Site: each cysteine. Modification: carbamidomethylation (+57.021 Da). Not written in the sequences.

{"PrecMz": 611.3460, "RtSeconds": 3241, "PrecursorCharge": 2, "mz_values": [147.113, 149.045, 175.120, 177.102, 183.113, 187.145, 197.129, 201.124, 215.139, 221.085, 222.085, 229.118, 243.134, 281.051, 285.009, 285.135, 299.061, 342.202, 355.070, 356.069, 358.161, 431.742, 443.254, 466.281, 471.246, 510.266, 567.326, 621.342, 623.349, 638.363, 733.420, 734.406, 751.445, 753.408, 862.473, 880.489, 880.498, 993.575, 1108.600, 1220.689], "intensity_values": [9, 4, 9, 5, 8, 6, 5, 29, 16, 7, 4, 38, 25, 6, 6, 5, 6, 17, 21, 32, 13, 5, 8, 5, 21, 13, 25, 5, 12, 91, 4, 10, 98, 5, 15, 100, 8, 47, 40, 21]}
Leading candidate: LDIEIATYRK (prob. 99%)
Modifications: none; Calculated monoisotopic mass: 1220.6765 Da; Precursor mass error: +0.8 ppm; Matched intensity: 75%; Bonds covered: 8 of 9; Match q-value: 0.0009; Precursor neutral mass: 1220.677 Da; Order not shown by the fragments: Y8-R9
Identified fragments: 147.113 = y1, 201.124 = a2, 215.139 = int IE-CO, 229.118 = b2, 243.134 = int IE, 342.202 = b3, 358.161 = int DIE, 431.742 = y7-H2O^2+, 443.254 = a4, 466.281 = y3, 471.246 = b4, 567.326 = y4, 621.342 = y5-NH3, 638.363 = y5, 751.445 = y6, 862.473 = y7-H2O, 880.489 = y7, 993.575 = y8, 1108.600 = y9

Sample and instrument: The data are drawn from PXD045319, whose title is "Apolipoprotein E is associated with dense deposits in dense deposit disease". The sample was sourced from Homo sapiens. Recorded for this sample: material: laser-microdissected glomeruli (FFPE kidney biopsy); clinical group: C3 glomerulonephritis. Protein cleavage by trypsin.